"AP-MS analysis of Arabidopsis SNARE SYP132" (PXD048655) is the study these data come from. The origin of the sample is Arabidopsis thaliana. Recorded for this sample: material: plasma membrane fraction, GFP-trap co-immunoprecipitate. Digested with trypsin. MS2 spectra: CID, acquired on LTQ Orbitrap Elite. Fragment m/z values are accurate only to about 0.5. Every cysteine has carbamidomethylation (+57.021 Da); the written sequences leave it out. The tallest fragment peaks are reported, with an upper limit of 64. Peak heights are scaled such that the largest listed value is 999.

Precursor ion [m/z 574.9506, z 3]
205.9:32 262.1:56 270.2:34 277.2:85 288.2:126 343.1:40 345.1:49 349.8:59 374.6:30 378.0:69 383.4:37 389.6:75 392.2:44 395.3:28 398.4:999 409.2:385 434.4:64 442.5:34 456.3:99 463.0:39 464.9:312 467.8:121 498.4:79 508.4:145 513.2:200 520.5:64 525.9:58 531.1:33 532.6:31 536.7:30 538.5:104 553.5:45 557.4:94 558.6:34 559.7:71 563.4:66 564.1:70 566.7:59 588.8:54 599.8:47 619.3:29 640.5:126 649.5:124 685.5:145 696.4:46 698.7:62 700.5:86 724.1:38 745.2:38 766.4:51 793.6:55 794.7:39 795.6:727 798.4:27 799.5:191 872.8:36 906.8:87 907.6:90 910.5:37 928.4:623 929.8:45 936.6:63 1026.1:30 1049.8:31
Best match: HWITFNEPW[Trp->Kynurenin]VFSR - 0.90
Modified residues: oxidation to kynurenine on W9 | Chemical formula: C83H111N21O20 | Mass error: -0.8 ppm | Matched intensity: 59% | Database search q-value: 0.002 | Measured neutral mass: 1721.830 Da | Order not fixed by the main ion series: I3-T4, F11-R13
Fragment annotation: {"y(6)^2": 398.4, "y(3)": 409.2, "y(7)^2": 463.0, "b(7)^2": 464.9, "y(4)": 508.4, "b(8)^2": 513.2, "b(4)": 538.5, "b(5)": 685.5, "y(11)^2": 700.5, "y(12)^2": 793.6, "y(6)": 795.6, "b(6)": 799.5, "y(7)-NH3": 907.6, "b(7)": 928.4}